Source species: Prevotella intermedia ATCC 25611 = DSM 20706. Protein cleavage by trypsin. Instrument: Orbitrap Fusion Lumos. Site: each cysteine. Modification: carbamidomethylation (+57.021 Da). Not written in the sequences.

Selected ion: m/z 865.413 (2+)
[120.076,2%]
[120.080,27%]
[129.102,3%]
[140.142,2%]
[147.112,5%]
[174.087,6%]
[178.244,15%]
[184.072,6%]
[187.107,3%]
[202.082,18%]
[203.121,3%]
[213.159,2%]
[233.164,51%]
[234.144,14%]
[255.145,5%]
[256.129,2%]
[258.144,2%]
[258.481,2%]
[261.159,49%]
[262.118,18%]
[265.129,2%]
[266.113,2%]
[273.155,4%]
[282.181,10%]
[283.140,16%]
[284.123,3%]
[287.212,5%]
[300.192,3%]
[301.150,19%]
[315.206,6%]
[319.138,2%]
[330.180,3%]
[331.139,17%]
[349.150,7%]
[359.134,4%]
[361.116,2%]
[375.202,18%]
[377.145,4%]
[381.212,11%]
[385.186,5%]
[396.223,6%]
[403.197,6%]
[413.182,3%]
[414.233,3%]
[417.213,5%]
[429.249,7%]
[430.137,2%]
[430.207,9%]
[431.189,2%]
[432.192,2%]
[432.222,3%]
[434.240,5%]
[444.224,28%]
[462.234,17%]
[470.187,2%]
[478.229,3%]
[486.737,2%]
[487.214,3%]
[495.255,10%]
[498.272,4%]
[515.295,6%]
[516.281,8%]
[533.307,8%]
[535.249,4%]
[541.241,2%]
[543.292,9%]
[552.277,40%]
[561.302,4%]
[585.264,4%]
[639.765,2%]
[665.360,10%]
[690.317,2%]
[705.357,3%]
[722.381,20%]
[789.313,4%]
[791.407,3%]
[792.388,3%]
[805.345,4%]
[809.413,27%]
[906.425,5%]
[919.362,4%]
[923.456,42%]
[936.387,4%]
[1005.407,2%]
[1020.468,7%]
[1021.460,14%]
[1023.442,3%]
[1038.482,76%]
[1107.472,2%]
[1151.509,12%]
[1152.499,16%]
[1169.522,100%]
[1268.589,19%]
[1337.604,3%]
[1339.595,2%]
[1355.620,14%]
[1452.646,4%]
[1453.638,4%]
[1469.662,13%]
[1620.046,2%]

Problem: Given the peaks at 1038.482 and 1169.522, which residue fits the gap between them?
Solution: The gap comes to 131.040. The residue that fits is methionine (M), residue mass 131.040.

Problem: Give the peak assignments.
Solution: 147.112 y1 +K, 234.144 y2 +S, 381.212 y3 +F, 495.255 y4 +N, 552.277 y5 +G, 665.360 y6 +L, 722.381 y7 +G, 809.413 y8 +S, 923.456 y9 +N, 1038.482 y10 +S(+27.99), 1169.522 y11 +M, 585.264 y11++, 1268.589 y12 +V, 1355.620 y13 +S, 1469.662 y14 +N, 261.159 b2 +LF, 375.202 b3 +N, 462.234 b4 +S, 561.302 b5 +V, 129.102 y1-H2O, 478.229 y4-NH3, 535.249 y5-NH3, 705.357 y7-NH3, 791.407 y8-H2O, 792.388 y8-NH3, 906.425 y9-NH3, 1020.468 y10-H2O, 1021.460 y10-NH3, 1151.509 y11-H2O, 1152.499 y11-NH3, 1337.604 y13-H2O, 1452.646 y14-NH3, 444.224 b4-H2O, 543.292 b5-H2O, 233.164 a2, 434.240 a4, 533.307 a5, 174.087 NS-CO internal, 184.072 NS-H2O internal, 187.107 SV internal, 202.082 NS internal, 258.144 SGL internal, 262.118 FN internal, 283.140 NSV-H2O internal, 301.150 NSV internal, 319.138 GNF internal, 331.139 FNS-H2O internal, 349.150 FNS internal, 361.116 MS(+27.99)N internal, 432.192 NSVM internal, 432.222 LGNF internal, 120.080 imm F, 1453.638 y14-NH3 isotope

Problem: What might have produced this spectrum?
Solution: LFNSVMS(+27.99)NSGLGNFSK
Probability correct: 90%